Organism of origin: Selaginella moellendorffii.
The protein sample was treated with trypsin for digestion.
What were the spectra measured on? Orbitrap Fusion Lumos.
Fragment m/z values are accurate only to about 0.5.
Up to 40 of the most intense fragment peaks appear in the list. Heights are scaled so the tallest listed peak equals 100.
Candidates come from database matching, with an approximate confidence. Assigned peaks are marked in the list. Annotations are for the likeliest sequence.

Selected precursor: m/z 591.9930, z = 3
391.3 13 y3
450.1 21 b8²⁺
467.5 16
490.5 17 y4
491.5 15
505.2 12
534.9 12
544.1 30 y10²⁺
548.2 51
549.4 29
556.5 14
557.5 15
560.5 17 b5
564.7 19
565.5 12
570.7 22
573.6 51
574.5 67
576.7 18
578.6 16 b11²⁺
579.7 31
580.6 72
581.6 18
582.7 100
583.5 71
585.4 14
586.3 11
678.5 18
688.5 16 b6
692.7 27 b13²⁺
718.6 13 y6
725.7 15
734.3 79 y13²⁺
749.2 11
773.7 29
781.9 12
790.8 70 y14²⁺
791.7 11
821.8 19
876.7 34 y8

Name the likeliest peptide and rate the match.
GHIHDKPIGTVEVPFK [99%]